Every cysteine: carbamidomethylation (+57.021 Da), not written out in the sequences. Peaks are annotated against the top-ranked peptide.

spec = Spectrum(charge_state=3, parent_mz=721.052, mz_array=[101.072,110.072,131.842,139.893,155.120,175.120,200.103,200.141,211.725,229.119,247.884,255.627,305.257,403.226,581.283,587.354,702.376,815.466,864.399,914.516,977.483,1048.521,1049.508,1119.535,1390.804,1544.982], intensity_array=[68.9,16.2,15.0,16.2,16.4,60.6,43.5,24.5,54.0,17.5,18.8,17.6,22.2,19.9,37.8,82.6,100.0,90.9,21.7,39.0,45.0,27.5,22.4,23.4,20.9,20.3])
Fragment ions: 175.120 [y1], 403.226 [y3], 587.354 [y5], 702.376 [y6], 815.466 [y7], 914.516 [y8], 581.283 [b5], 864.399 [b8], 977.483 [b9], 1048.521 [b10], 200.103 [int. AQ], 229.119 [int. DL], 101.072 [Imm-Q], 110.072 [Imm-H]
Candidates:
1. LSGWHPADLAAQVLDALVER (confidence 0.99)
Modifications: none | Formula: C97H153N27O29 | Calculated monoisotopic mass: 2160.1328 Da | Neutral mass: 2160.134 Da | Order taken from the database: L1-H5, P6-D8, A11-Q12, A16-L17, V18-E19

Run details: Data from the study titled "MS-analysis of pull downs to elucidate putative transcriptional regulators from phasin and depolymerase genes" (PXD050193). The analysed material came from Cupriavidus necator H16. Conditions of this sample: strain: Re2058/pCB113 (derived from H16); material: promoter pull-down eluate from crude protein extract; medium: mineral salts medium with canola oil and urea; treatment: promoter DNA pull-down. enzyme=trypsin. The peptides were measured on Q Exactive HF. Peaks come from MaxQuant's processed lists, in which most multiply charged fragments are given as 1+.